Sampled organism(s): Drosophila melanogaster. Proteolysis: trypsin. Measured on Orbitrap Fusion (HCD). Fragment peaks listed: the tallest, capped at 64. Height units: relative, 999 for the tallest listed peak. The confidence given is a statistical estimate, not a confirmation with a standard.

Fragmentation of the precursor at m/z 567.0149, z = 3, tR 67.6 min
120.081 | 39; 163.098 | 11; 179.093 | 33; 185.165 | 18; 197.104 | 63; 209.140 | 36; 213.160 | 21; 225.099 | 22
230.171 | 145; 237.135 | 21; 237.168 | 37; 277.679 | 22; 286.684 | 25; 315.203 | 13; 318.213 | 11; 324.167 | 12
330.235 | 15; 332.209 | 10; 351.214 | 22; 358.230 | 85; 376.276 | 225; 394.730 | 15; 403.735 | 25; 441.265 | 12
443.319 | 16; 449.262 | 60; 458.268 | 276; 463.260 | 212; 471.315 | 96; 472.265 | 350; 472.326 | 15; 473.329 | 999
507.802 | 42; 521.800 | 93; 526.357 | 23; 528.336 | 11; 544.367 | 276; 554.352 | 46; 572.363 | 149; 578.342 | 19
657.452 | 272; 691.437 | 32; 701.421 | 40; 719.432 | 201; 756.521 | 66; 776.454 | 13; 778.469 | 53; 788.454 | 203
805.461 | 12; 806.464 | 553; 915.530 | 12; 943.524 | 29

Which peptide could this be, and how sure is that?
(tmt)-QITFSHVLAPK(tmt)
Reliability: 0.99

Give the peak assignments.
y2 473.329, b5 806.464, b6^2 472.265, y3 544.367, y4 657.452, y1 376.276, b6-H2O^2 463.260, b5-H2O 788.454, b4 719.432, b3 572.363, tag ion 230.171, b2 471.315, b7^2 521.800, b1 358.230, y5 756.521, int(SH-CO) 197.104, a5 778.469, b3-H2O 554.352, b4-H2O 701.421, imm F 120.081, y2^2 237.168, int(HV-CO) 209.140, a4 691.437, b6 943.524, y3-H2O 526.357, int(SH) 225.099, int(HV) 237.135, int(VL) 213.160, b8^2 578.342, int(VL-CO) 185.165, a2 443.319, a1 330.235, a6 915.530, int(SHV) 324.167

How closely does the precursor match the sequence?
The theoretical value, m/z 567.0151, yields a relative error of -0.3 ppm.

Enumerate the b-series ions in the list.
b1, b2, b3, b4, b5, b6, b7 and b8.

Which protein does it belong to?
Staphylococcal nuclease domain-containing protein 1 (Tudor-SN, Q9W0S7), residues 52 to 62.